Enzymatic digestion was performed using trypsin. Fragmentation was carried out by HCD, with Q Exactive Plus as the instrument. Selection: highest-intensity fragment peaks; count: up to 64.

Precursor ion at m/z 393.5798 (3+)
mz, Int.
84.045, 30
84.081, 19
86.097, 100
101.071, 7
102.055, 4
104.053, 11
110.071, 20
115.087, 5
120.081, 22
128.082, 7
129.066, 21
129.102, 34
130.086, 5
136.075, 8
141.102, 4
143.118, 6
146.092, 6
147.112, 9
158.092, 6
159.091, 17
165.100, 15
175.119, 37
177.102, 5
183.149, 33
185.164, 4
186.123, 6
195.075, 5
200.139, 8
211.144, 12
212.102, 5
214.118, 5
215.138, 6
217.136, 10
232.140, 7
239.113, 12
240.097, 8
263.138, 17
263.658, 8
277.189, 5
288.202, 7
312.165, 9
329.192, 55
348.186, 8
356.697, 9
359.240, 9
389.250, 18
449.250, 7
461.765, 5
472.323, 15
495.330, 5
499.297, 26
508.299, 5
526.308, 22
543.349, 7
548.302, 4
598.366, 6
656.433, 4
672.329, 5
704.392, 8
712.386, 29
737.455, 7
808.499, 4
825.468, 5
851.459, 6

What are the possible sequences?
LEKPIVGIPGR (99%)

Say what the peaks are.
* 84.045 = imm E-H2O
* 84.081 = imm K-NH3
* 86.097 = imm L/I
* 102.055 = imm E
* 158.092 = y1-NH3
* 165.100 = y3++
* 175.119 = y1
* 215.138 = a2
* 232.140 = y2
* 312.165 = y3-NH3
* 329.192 = y3
* 499.297 = y5
* 598.366 = y6
* 737.455 = b7
* 808.499 = y8
Probable second peptide in the scan: QQPIWHTLR, 3+, precursor 393.55. Ions: y2 288.202, y3 389.250, y4 526.308, y5 712.386, y6 825.468